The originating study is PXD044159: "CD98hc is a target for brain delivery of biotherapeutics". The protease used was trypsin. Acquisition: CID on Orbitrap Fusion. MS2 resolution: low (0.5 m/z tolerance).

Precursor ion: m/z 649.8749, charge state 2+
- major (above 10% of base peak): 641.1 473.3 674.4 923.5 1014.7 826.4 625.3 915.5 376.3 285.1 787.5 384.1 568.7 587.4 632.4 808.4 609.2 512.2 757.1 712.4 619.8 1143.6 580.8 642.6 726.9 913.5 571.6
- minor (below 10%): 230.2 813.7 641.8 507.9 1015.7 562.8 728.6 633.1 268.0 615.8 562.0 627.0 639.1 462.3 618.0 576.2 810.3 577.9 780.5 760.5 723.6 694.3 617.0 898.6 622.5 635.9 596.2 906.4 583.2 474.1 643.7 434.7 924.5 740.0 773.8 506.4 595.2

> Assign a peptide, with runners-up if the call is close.
1) FHVQLSNPK[TMT6plex] [99%]

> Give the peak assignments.
y1 at 376.3 | y2 at 473.3 | y3 at 587.4 | y4 at 674.4 | y5 at 787.5 | y6 at 915.5 | y7 at 1014.7 | y7^2 at 507.9 | b2 at 285.1 | b3 at 384.1 | b4 at 512.2 | b5 at 625.3 | b6 at 712.4 | b7 at 826.4 | b8 at 923.5 | b8^2 at 462.3 | y6-NH3 at 898.6 | b6-H2O at 694.3 | b7-H2O at 808.4 | b8-NH3 at 906.4 | prec-H2O^2 at 641.1 | b8+i at 924.5 | y7+i at 1015.7

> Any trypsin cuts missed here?
There are none.

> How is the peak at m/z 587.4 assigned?
The identity of the m/z 587.4 peak is y3: the last 3 residues (NPK), charge 1+.

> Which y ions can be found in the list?
y1, y2, y3, y4, y5, y6 and y7.

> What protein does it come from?
Integrin beta-4 (ITGB4, P16144), residues 1079 to 1087.